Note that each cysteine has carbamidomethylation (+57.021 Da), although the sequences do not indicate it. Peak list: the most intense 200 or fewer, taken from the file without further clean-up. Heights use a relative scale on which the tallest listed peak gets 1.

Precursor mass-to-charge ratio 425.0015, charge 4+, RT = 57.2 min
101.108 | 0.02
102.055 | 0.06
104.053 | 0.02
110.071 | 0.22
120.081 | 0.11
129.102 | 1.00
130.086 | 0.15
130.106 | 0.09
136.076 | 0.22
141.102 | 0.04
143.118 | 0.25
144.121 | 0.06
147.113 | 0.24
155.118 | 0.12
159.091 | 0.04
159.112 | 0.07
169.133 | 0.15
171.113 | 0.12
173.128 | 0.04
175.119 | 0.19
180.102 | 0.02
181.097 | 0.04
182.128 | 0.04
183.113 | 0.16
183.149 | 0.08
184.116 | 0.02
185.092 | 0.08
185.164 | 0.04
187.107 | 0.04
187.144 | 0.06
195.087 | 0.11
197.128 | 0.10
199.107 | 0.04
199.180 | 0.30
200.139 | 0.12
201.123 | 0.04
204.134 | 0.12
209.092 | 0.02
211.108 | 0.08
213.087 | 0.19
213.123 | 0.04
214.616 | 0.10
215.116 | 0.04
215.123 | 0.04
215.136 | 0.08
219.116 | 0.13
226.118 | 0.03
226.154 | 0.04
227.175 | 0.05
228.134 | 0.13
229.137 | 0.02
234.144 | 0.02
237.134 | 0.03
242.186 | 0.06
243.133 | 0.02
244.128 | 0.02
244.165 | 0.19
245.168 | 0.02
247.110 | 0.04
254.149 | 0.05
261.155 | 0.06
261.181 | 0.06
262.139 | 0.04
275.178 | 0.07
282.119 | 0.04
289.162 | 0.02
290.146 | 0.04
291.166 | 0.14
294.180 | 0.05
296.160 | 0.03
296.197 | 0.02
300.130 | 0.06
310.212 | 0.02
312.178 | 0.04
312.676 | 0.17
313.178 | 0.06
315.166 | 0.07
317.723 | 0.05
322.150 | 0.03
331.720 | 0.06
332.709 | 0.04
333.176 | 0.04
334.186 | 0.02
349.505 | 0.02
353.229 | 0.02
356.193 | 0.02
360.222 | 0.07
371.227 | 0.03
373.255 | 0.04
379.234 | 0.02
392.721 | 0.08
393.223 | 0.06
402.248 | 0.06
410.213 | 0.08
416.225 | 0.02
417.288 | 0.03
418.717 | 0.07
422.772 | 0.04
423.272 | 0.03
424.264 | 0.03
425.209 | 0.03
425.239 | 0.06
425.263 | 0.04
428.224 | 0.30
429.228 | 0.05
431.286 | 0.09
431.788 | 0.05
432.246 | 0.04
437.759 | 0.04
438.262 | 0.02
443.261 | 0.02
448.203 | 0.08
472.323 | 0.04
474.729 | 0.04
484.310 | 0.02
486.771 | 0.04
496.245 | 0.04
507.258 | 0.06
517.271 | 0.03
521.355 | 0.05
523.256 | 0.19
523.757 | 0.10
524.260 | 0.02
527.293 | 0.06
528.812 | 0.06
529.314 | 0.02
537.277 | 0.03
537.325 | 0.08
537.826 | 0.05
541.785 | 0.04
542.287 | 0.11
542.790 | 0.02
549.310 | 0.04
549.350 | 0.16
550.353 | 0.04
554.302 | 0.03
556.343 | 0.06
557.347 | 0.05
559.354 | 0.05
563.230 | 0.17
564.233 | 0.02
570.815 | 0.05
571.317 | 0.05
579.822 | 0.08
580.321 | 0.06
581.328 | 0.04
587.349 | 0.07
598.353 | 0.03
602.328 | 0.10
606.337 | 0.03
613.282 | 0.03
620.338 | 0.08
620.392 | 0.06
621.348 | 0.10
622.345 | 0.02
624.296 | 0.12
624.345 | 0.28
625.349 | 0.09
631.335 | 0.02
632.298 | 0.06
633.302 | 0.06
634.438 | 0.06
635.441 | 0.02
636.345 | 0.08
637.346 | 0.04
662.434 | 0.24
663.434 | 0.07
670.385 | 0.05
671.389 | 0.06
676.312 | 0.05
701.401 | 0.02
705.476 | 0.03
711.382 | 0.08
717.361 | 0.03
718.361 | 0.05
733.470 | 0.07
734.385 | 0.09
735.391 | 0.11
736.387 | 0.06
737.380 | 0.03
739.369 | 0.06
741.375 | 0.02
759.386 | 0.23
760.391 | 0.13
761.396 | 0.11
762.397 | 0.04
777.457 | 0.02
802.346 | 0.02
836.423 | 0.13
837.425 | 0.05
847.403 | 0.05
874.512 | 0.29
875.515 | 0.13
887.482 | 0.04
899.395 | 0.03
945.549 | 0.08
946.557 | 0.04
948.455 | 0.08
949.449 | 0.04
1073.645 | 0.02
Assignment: KAPVRPVLPDPVHGSK
ID confidence: 99%
Theoretical neutral mass: 1695.9784 Da | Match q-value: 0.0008 | Order not shown by the fragments: K1-A2, P3-L8
Peaks accounted for: a1 at 101.108, imm(H) at 110.071, y1-H2O at 129.102, y1-NH3 at 130.086, y1-H2O M+1 at 130.106, y1 at 147.113, b2-H2O at 182.128, b2-NH3 at 183.113, b2-NH3 M+1 at 184.116, b2 at 200.139, y4++ at 214.616, y4++ M+1 at 215.116, y2 at 234.144, internal HGS at 282.119, y3 at 291.166, internal PVL at 310.212, y6++ at 312.676, y6++ M+1 at 313.178, internal PVH at 334.186, internal PVR at 353.229, b4-NH3 at 379.234, y4-H2O at 410.213, y8++ at 418.717, b8-NH3++ at 422.772, b8-NH3++ M+1 at 423.272, internal APVR at 424.264, internal VLPD at 425.239, y4 at 428.224, y4 M+1 at 429.228, b8++ at 431.286, b8++ M+1 at 431.788, y5 at 527.293, b10-NH3++ at 528.812, b10-NH3++ M+1 at 529.314, b10++ at 537.325, b10++ M+1 at 537.826, internal PVRPV at 549.350, internal PVRPV M+1 at 550.353, y6-H2O at 606.337, y6 at 624.345, y6 M+1 at 625.349, internal PVRPVL at 662.434, internal PVRPVL M+1 at 663.434, y7 at 739.369, y8 at 836.423, y8 M+1 at 837.425, b10 at 1073.645

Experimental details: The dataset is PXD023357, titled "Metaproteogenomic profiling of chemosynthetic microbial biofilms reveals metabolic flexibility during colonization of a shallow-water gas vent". Sample conditions: organism: microbial mat metagenome (Epsilon- and Gammaproteobacteria); material: filamentous microbial biofilm; setting: shallow-water marine gas vent, about 3 m depth; extract: total protein, Laemmli buffer and urea, in-gel trypsin digest; method: label-free nanoLC-MS/MS, C18, Q Exactive HF, data-dependent acquisition. Enzyme used for proteolysis: trypsin.